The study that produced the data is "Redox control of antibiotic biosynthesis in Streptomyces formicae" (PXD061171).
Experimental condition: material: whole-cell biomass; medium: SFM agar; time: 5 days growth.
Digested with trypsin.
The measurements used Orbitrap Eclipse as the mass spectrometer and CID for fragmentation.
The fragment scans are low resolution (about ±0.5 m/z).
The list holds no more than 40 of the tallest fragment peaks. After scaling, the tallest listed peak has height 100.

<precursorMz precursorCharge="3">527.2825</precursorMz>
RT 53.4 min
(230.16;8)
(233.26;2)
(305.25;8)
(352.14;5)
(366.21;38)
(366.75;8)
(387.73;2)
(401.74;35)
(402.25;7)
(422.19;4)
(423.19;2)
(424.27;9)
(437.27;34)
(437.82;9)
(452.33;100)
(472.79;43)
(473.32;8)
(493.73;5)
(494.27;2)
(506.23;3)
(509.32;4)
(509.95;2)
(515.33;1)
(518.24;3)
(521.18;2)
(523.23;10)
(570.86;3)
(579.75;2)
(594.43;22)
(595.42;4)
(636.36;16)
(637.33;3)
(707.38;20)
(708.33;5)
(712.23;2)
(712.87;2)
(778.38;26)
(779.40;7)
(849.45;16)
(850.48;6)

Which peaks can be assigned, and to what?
[(422.19, "y3"), (523.23, "y4"), (636.36, "y5"), (707.38, "y6"), (778.38, "y7"), (849.45, "y8"), (493.73, "y9 2+"), (452.33, "b1"), (594.43, "b3"), (366.21, "b4 2+"), (401.74, "b5 2+"), (437.27, "b6 2+"), (472.79, "b7 2+"), (506.23, "y4-NH3"), (570.86, "b9-H2O 2+"), (424.27, "a1"), (595.42, "b3 iso1"), (637.33, "y5 iso1"), (708.33, "y6 iso1"), (779.40, "y7 iso1"), (850.48, "y8 iso1")]

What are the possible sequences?
(tmtpro)-FAAHAAAITC(cam)SR
Confidence: very strong, 99%

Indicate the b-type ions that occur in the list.
b1, b3, b4, b5, b6 and b7.